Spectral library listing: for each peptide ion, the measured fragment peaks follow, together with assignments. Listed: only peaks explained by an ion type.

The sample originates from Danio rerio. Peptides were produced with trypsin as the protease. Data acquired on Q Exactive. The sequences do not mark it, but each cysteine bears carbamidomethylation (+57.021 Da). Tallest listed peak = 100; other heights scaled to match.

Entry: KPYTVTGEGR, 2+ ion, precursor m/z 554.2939
```
"84.045","10" imm. E-H2O
"84.081","100" imm. K-NH3
"101.108","8" a1
"102.055","4" imm. E
"112.087","2" imm. R-NH3
"136.076","13" imm. Y
"158.092","2" y1-NH3
"175.119","7" y1
"209.128","4" b2-NH3
"226.155","11" b2
"232.141","9" y2
"371.208","7" b3-H2O
"389.217","3" b3
"519.251","10" y5
"545.283","3" precursor-H2O++
"545.778","4" precursor-NH3++
"618.316","9" y6
"719.366","18" y7
"882.428","19" y8
"979.481","31" y9
```
P(correct): 0.99